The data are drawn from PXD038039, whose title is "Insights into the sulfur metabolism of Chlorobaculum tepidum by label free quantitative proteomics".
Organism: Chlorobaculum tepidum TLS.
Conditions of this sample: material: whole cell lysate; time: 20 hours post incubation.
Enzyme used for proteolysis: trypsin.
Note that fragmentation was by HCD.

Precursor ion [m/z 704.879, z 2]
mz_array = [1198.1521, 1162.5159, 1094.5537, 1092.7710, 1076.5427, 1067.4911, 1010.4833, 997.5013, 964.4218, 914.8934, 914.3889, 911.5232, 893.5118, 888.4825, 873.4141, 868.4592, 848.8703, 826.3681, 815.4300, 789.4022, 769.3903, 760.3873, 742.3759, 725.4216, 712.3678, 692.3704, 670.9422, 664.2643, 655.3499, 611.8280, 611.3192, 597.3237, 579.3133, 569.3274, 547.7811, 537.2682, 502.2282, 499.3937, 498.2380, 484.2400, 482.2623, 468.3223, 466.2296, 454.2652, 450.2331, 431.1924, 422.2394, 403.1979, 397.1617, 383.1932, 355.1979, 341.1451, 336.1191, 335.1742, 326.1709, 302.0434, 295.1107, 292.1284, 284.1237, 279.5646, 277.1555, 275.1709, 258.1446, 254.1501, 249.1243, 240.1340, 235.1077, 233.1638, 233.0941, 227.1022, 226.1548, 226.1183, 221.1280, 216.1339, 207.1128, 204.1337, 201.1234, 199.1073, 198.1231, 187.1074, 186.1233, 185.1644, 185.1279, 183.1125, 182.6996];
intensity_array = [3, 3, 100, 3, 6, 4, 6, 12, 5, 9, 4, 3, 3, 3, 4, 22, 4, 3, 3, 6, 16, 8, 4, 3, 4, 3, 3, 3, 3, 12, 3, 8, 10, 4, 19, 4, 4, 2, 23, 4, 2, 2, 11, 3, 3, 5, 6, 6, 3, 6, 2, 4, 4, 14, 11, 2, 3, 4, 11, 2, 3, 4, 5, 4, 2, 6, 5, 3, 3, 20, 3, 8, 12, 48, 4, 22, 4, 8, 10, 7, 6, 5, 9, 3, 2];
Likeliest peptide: VSKPEVGTIYMGK (firm, 99%)
Formula: C63H105N15O19S | Backbone bonds with an ion: 11 of 12 | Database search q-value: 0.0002 | Source protein: Polyribonucleotide nucleotidyltransferase (pnp, Q8KBY3) | Position in protein: 633-645 | Observed mass: 1407.743 Da | Peptide ends: one end was not made by the enzyme | Stretches of unproven order: G12-K13
Marked peaks: y2-H2O = 186.1233, b2 = 187.1074, int. SK-H2O = 198.1231, int. PE-CO = 199.1073, y2 = 204.1337, int. SK = 216.1339, int. KP = 226.1548, int. PE = 227.1022, int. VGT-H2O = 240.1340, int. VGT = 258.1446, int. IY = 277.1555, int. YM = 295.1107, int. PEV = 326.1709, y3 = 335.1742, int. KPE = 355.1979, int. PEVG = 383.1932, int. KPEV = 454.2652, int. PEVGT = 484.2400, y4 = 498.2380, y10 2+ = 547.7811, int. PEVGTI = 597.3237, y5 = 611.3192, y11 2+ = 611.8280, y12 2+ = 655.3499, y6 = 712.3678, y7 = 769.3903, y8 = 868.4592, b9-H2O = 893.5118, b9 = 911.5232, y9 = 997.5013, y10-H2O = 1076.5427, y10 = 1094.5537